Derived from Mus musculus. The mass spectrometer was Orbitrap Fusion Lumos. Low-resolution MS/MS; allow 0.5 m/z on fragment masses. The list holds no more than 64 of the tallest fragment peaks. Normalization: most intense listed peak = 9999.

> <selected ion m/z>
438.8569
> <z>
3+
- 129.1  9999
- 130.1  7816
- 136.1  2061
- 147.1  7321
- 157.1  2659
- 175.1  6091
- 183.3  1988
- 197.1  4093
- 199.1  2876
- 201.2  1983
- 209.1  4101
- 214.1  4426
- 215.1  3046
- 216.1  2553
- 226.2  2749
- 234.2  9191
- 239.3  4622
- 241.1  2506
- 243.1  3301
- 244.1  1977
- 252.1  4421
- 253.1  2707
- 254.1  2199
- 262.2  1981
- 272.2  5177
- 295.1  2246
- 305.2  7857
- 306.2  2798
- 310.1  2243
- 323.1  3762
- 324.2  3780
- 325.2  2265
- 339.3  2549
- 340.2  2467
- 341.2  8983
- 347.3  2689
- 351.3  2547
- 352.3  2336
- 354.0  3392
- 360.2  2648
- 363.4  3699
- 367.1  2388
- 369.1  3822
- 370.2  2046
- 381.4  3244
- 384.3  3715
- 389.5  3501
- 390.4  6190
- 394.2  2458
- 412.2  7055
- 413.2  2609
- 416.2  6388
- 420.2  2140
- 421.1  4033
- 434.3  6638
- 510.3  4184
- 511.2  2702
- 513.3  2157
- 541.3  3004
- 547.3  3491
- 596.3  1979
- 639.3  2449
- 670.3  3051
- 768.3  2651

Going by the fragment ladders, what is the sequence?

The precursor has m/z 438.8569 and charge 3+, which gives a neutral mass of 1313.549 Da.

y ladder as read from the C-terminus, with water plus a proton (19.018) as the base:
y1 147.1: +128.1 = K/Q
y2 234.2: +87.1 = S
y3 305.2: +71.0 = A
y4 434.3: +129.1 = E
y5 547.3: +113.0 = L/I
The whole peptide (MH+) lies 767.3 above the last y ion, matching unidentified residues

Beginning at a proton (1.007), read the b ions from the N-terminus:
b2 214.1: +213.1 = a gap, perhaps G + R, or N + V
b? 510.3: +296.2 = unidentified residues
b? 639.3: +129.0 = E
b? 768.3: +129.0 = E

Together the steps give (213.1 Da)(296.2 Da)EELEAS(K/Q), with each open stretch written as its mass. Any L could be I.

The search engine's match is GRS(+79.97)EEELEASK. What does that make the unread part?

213.1 = GR (calculated 213.123)
296.2 = S(+79.97)E (calculated 296.041)
The whole peptide comes to 1313.550 Da, against 1313.549 measured.

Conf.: 0.99
Assignments: 147.1 [y(1)]; 214.1 [b(2)]; 234.2 [y(2)]; 305.2 [y(3)]; 412.2 [b(4)-H3PO4]; 413.2 [b(4)-H3PO4 13C]; 420.2 [y(10)+++]; 434.3 [y(4)]; 510.3 [b(4)]; 541.3 [b(9)++ or b(5)-H3PO4]; 547.3 [y(5)]; 639.3 [b(5)]; 670.3 [b(6)-H3PO4]; 768.3 [b(6)]